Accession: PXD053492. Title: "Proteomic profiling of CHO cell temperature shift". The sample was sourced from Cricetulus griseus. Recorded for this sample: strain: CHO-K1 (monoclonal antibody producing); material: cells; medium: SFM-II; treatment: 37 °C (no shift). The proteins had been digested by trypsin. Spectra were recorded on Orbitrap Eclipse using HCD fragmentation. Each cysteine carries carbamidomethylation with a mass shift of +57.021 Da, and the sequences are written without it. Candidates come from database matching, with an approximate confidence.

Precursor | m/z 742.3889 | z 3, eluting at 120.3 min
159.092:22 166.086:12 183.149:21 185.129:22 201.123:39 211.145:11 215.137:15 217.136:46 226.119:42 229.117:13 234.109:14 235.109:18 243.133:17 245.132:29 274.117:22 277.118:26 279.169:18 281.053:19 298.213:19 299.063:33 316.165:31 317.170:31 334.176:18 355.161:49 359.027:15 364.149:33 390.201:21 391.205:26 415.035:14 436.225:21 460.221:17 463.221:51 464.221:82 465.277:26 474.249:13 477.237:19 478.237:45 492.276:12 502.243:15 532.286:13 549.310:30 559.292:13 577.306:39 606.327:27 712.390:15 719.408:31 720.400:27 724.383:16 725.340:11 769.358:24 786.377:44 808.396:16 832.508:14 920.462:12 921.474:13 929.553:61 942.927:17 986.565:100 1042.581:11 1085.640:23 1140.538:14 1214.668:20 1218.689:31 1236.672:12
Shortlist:
#1 MLGEALGNPQEVGPLLNTMIK (confidence 99%)
Chemical formula: C97H165N25O30S2
Calculated mass: 2224.1596 Da
Precursor error: -6.6 ppm
Bond coverage: 10 of 20
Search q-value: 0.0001
Stretches of unproven order: M1-L2, G3-N8, P9-Q10, T18-K21
Annotated peaks:
- 217.136: a2
- 245.132: b2
- 355.161: int PQE
- 460.221: int LNTM
- 465.277: y8(2+)
- 492.276: y4
- 606.327: y5
- 719.408: y6
- 720.400: y13(2+)
- 769.358: b8-NH3
- 786.377: b8
- 832.508: y7
- 929.553: y8
- 986.565: y9
- 1085.640: y10
- 1140.538: b11
- 1214.668: y11